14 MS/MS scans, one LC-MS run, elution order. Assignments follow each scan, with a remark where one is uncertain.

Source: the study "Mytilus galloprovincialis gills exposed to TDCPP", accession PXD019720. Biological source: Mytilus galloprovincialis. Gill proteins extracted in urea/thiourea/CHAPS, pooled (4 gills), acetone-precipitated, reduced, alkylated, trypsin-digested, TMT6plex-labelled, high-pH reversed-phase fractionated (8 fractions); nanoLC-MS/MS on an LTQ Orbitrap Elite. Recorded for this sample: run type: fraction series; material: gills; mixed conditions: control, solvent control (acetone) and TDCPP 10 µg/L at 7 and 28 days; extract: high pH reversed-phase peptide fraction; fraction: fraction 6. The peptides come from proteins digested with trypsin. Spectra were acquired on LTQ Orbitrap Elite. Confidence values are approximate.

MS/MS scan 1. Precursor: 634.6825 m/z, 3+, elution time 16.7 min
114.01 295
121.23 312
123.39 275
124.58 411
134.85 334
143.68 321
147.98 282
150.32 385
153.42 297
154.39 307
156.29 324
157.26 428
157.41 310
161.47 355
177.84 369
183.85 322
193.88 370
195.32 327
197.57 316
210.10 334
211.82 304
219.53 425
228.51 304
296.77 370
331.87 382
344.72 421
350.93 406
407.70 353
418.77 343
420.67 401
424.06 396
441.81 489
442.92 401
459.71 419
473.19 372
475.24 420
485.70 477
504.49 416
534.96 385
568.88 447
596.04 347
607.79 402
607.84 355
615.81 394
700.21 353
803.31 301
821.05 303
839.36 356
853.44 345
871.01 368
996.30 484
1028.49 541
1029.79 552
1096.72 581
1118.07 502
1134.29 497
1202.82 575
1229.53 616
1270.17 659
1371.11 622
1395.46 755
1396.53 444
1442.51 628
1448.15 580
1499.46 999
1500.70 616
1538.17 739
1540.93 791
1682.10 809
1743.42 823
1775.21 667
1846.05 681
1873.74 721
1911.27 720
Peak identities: no ion series assigned
Candidate: unidentified

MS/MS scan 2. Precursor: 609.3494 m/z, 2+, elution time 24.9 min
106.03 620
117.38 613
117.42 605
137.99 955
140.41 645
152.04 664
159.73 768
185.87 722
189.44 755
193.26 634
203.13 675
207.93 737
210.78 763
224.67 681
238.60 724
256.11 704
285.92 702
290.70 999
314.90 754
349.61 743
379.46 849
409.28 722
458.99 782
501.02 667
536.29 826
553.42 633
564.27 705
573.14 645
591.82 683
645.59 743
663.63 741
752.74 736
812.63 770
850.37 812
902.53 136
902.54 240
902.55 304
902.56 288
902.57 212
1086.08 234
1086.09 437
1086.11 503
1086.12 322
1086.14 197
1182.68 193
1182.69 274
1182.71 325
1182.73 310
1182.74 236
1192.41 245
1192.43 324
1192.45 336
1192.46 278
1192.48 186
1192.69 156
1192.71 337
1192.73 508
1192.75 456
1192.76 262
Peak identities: no ion series assigned
Candidate: no peptide assigned

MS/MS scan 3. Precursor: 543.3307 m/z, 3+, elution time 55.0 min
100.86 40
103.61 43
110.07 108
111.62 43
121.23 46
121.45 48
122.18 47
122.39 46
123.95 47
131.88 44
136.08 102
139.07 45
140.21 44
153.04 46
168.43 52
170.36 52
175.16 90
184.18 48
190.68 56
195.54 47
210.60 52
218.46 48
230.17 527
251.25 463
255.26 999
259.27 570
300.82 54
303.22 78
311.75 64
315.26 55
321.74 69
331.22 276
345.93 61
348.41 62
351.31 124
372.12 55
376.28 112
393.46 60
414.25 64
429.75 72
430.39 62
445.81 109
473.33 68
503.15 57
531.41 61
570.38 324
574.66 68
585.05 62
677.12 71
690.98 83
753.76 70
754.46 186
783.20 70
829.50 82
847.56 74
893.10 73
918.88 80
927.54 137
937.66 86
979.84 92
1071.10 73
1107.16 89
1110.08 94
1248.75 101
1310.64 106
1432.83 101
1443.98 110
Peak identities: no ion series assigned
Candidate: unknown

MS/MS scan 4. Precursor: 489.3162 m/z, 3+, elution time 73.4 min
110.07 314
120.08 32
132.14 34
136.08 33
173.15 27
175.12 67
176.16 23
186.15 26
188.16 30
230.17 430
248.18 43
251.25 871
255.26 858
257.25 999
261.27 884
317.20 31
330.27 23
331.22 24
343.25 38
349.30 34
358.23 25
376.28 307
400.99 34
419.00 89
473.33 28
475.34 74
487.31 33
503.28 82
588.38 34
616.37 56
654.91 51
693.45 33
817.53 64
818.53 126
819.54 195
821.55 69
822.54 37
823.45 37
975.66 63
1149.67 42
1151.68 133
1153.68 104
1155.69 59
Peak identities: no ion series assigned
Candidate: unassigned

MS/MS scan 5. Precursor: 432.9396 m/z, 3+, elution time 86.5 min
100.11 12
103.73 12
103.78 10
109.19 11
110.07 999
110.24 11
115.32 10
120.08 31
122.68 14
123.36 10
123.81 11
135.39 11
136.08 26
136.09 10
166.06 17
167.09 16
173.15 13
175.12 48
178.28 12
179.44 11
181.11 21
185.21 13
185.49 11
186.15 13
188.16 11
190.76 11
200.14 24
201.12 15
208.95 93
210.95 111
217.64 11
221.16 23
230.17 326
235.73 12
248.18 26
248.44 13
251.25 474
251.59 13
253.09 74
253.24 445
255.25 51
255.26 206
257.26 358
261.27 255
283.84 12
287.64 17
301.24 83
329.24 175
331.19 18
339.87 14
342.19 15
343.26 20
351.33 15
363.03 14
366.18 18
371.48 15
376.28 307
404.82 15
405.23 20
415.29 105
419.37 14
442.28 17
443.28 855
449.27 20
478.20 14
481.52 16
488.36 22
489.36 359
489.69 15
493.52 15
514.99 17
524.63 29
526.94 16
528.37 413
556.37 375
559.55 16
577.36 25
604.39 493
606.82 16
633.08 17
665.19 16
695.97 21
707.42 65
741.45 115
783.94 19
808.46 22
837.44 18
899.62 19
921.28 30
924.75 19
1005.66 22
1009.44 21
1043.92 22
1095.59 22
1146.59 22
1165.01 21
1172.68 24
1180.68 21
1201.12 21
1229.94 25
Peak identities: no ion series assigned
Candidate: unknown

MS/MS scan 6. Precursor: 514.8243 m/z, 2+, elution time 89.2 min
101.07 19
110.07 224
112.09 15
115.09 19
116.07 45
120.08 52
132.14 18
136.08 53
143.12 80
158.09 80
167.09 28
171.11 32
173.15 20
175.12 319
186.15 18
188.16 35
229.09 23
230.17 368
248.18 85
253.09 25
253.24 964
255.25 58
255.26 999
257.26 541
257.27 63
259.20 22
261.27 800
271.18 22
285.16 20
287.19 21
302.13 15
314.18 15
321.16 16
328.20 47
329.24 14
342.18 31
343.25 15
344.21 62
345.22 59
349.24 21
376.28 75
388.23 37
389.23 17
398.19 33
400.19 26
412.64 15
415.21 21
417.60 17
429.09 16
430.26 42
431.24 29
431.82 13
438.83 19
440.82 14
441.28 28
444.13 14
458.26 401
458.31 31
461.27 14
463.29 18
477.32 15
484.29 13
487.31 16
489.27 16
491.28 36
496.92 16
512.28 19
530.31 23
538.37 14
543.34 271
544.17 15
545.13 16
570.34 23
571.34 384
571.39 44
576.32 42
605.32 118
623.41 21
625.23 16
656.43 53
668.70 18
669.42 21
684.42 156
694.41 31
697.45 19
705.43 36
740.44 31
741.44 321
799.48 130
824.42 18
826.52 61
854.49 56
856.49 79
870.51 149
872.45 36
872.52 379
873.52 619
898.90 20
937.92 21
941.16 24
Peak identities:
mz,ion
175.12,y1+
345.22,y3+
458.31,y4+
571.39,y5+
287.19,b1+
344.21,b2+
458.26,b3+
571.34,b4+
684.42,b5+
741.44,b6+
158.09,y1-NH3+
271.18,y2-NH3+
328.20,y3-NH3+
441.28,y4-NH3+
259.20,a1+
430.26,a3+
543.34,a4+
656.43,a5+
285.16,int(GNL)
112.09,imm R-NH3
230.17,intact tag
Candidate: [TMT6plex]-GGNLIGIR (confidence 90%)

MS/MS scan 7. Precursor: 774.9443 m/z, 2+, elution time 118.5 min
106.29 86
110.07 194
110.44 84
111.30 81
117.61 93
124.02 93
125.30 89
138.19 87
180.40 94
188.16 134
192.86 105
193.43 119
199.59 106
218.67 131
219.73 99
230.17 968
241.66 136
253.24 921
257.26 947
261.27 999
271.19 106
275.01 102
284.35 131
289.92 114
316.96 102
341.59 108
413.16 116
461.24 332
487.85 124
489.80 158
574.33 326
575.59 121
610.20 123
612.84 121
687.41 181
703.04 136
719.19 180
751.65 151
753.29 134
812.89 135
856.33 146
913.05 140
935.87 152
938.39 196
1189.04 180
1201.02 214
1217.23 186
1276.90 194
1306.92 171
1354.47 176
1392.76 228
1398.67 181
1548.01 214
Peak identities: no ion series assigned
Candidate: unknown

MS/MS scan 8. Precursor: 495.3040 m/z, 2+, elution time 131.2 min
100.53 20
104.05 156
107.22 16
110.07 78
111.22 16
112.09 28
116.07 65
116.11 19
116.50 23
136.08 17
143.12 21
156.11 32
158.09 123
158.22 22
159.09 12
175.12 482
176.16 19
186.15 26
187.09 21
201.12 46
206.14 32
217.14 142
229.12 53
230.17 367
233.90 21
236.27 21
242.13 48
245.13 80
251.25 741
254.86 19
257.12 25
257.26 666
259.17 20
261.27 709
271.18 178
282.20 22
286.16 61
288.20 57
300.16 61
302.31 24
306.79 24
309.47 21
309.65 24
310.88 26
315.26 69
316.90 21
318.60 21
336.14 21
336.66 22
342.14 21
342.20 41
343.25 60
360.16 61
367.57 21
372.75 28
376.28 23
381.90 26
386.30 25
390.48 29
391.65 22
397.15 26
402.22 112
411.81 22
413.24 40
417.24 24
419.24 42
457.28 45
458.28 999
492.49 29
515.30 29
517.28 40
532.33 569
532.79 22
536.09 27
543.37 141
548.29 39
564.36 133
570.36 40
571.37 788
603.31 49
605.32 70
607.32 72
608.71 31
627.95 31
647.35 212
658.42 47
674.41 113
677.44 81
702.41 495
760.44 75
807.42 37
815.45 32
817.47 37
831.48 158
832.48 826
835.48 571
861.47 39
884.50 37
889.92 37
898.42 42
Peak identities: no ion series assigned
Candidate: unknown

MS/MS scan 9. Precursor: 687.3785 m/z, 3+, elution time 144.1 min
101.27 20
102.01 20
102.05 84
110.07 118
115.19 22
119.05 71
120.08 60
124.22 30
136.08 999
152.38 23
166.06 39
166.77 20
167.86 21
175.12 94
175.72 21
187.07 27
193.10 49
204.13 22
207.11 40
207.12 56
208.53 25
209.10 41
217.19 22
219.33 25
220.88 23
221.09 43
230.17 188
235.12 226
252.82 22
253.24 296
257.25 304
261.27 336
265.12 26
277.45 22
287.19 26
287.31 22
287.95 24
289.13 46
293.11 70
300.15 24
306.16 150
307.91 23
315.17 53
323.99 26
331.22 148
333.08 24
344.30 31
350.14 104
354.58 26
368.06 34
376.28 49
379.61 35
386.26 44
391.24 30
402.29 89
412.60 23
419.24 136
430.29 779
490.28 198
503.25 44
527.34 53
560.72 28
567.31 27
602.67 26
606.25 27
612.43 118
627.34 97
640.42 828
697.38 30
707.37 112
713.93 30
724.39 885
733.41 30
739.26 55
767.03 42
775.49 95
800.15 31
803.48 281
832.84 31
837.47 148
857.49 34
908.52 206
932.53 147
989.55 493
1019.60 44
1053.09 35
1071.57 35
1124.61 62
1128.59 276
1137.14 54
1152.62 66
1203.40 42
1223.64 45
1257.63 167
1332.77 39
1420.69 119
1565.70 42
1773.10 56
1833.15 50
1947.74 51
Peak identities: no ion series assigned
Candidate: no confident match

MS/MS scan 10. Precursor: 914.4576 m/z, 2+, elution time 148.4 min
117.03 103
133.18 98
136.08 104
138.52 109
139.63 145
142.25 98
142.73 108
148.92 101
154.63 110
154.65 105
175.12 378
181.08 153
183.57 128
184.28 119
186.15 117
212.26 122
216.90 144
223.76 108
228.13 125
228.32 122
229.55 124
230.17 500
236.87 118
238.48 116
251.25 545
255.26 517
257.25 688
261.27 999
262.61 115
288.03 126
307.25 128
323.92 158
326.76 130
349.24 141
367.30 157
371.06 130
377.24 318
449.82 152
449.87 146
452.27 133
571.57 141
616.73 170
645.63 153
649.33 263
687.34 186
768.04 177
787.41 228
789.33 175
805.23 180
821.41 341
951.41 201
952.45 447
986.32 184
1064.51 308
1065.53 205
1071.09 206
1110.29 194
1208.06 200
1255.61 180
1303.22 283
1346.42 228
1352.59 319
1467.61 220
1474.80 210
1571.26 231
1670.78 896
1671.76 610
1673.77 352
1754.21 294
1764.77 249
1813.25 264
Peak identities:
mz,ion
175.12,y1+
649.33,y5+
1064.51,y9+
1352.59,y11+
377.24,b1+
821.41,b5+
952.45,b6+
1065.53,b7+
349.24,a1+
136.08,imm Y
230.17,intact tag
Candidate: [TMT6plex]-FVC[Carbamidomethyl]QGMLNPYVDR (confidence 90%)

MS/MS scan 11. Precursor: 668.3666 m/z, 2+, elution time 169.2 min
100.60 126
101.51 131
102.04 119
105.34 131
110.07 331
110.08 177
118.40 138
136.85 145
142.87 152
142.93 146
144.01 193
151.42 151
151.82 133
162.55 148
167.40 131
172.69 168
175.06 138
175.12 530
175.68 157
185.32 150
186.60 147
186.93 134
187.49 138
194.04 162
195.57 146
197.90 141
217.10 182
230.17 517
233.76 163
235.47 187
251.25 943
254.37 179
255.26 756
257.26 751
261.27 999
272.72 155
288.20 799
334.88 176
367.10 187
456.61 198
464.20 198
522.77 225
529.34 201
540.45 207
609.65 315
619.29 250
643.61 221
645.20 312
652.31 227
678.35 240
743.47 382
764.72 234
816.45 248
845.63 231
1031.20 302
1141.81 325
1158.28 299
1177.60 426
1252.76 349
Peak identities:
mz,ion
175.12,y1+
288.20,y2+
678.35,y5+
529.34,b2+
230.17,intact tag
Candidate: [TMT6plex]-WLEQFDLR (confidence 45%)

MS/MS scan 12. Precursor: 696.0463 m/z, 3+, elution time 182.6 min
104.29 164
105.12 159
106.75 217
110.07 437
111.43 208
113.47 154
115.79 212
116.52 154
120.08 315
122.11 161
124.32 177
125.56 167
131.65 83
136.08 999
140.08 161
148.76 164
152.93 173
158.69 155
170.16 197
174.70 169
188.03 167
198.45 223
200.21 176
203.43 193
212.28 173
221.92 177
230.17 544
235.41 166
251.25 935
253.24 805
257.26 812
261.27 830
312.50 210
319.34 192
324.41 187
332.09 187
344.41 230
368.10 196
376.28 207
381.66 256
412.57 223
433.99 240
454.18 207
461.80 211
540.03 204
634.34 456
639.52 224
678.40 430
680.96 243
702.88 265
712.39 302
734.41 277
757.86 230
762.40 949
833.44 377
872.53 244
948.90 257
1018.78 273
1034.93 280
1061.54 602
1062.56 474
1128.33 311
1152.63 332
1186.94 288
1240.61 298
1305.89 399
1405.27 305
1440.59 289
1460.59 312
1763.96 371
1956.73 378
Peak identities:
mz,ion
376.28,y1+
678.40,y4+
634.34,b3+
762.40,b4+
833.44,b5+
1061.54,b7+
734.41,a4+
120.08,imm F
136.08,imm Y
230.17,intact tag
Candidate: [TMT6plex]-QFEQALDAYLNSTK[TMT6plex] (confidence 70%)

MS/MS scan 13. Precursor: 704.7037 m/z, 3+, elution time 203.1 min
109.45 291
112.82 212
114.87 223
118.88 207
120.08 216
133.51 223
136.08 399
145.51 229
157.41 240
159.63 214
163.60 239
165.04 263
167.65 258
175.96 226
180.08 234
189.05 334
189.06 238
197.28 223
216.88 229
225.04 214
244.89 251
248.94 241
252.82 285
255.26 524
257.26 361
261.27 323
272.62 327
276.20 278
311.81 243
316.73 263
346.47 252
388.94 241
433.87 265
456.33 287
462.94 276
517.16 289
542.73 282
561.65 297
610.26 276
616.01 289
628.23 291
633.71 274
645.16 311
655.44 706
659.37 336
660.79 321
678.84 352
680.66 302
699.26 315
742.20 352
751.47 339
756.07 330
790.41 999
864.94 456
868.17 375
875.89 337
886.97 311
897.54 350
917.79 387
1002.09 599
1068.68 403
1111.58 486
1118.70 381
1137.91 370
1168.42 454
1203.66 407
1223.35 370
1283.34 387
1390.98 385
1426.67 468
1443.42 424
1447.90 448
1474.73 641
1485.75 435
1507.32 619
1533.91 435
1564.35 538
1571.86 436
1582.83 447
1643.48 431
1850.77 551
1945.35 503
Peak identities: no ion series assigned
Candidate: no reliable match

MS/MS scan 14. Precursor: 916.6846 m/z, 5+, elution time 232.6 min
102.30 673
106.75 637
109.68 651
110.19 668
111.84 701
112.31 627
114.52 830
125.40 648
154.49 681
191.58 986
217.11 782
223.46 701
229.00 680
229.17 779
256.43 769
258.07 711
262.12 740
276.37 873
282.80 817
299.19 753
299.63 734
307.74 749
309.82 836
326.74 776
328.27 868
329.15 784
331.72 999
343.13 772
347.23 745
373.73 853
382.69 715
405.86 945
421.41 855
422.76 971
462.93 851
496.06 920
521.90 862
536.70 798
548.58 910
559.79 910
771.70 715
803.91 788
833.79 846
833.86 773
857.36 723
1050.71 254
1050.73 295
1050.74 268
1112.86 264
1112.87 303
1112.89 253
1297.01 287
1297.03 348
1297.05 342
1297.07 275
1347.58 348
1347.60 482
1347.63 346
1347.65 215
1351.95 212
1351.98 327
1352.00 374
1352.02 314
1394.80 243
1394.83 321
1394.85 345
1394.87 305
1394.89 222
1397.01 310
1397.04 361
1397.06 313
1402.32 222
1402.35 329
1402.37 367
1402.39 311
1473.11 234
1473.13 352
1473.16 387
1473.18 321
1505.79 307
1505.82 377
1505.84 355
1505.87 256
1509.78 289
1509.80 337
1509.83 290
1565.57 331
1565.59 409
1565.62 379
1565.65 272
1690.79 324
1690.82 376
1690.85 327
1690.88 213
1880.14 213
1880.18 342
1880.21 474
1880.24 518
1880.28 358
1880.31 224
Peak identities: no ion series assigned
Candidate: no peptide assigned